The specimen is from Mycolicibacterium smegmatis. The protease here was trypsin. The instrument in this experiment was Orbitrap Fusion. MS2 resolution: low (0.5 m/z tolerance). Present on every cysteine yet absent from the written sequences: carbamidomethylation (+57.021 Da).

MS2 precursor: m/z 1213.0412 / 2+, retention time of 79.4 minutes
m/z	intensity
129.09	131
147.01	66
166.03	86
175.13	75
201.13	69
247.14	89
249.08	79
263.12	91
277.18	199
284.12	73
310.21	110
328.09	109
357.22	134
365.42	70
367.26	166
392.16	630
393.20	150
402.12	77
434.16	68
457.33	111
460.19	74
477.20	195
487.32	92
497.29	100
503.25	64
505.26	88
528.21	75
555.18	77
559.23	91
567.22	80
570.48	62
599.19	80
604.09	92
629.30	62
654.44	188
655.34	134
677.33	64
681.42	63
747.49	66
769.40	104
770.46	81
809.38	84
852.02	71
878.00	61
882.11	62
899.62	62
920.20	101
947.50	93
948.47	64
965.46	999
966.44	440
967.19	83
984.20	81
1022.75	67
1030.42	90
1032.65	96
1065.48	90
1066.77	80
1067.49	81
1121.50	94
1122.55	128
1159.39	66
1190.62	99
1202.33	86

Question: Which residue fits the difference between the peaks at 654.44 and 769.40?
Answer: Here the gap is 114.96, a match for aspartate (D) with its residue mass of 115.03.

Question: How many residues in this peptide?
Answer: The peptide is 22 residues long.

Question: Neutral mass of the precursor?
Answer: (m/z − 1.00728) × 2 = 2424.068 Da.

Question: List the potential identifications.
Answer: FEDIVM[+15.9949]DSSTYGVPVDSAEGYK - 99%

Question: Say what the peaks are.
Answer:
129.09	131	y1-H2O+
147.01	66	y1+
166.03	86	?
175.13	75	?
201.13	69	?
247.14	89	?
249.08	79	a2+
263.12	91	?
277.18	199	b2+
284.12	73	?
310.21	110	y2+
328.09	109	?
357.22	134	?
365.42	70	?
367.26	166	y3+
392.16	630	b3+
393.20	150	b3+ iso1
402.12	77	?
434.16	68	?
457.33	111	?
460.19	74	?
477.20	195	a4+
487.32	92	b4-H2O+
497.29	100	?
503.25	64	?
505.26	88	b4+
528.21	75	?
555.18	77	?
559.23	91	?
567.22	80	y5+
570.48	62	?
599.19	80	?
604.09	92	?
629.30	62	?
654.44	188	y6+
655.34	134	?
677.33	64	?
681.42	63	?
747.49	66	?
769.40	104	y7+
770.46	81	?
809.38	84	?
852.02	71	?
878.00	61	?
882.11	62	?
899.62	62	?
920.20	101	?
947.50	93	y9-H2O+
948.47	64	?
965.46	999	y9+
966.44	440	y9+ iso1
967.19	83	?
984.20	81	?
1022.75	67	?
1030.42	90	?
1032.65	96	?
1065.48	90	?
1066.77	80	?
1067.49	81	?
1121.50	94	y11+
1122.55	128	?
1159.39	66	?
1190.62	99	?
1202.33	86	?

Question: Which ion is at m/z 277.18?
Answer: The ion b2+ gives the peak at m/z 277.18; it corresponds to the first 2 residues (FE), charge 1+.

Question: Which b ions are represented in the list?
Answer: b2, b3 and b4.

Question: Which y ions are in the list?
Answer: y1, y2, y3, y5, y6, y7, y9 and y11.

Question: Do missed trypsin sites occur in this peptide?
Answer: No missed cleavages.